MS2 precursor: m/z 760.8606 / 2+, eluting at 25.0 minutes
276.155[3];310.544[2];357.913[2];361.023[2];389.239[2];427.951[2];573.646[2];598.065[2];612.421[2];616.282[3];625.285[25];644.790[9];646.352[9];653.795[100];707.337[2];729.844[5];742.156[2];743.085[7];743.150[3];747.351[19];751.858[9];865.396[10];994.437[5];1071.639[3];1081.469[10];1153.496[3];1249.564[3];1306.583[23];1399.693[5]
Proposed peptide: TIGPASESEEMIEK (prob. 99%)
Formula: C63H105N15O26S
Intensity explained: 73%
Bond coverage: 7 of 13
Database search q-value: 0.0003
Protein: Pyruvate kinase (pyk, Q99TG5)
Location: 9-22
Organism: Staphylococcus aureus
Neutral mass: 1519.707 Da
Termini: one end was not made by the enzyme
Fragment ions:
276.155[3] [y2];310.544[2] [unknown];357.913[2] [unknown];361.023[2] [unknown];389.239[2] [y3];427.951[2] [unknown];573.646[2] [unknown];598.065[2] [unknown];612.421[2] [unknown];616.282[3] [y11-H2O++];625.285[25] [y11++];644.790[9] [y12-H2O++];646.352[9] [unknown];653.795[100] [y12++];707.337[2] [unknown];729.844[5] [unknown];742.156[2] [unknown];743.085[7] [unknown];743.150[3] [unknown];747.351[19] [unknown];751.858[9] [p-H2O++];865.396[10] [y7];994.437[5] [y8];1071.639[3] [unknown];1081.469[10] [y9];1153.496[3] [unknown];1249.564[3] [y11];1306.583[23] [y12];1399.693[5] [unknown]

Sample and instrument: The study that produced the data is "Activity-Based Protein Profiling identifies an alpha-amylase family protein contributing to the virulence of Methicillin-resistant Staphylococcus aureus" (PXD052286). The origin of the sample is Staphylococcus aureus. Sample conditions: strain: USA300 JE2; material: cells; medium: tryptic soy agar with 100 mM MgCl2; time: 24 h growth; extract: streptavidin enrichment of probe-labelled proteins. The digestion used trypsin. Instrument: LTQ Orbitrap, CID.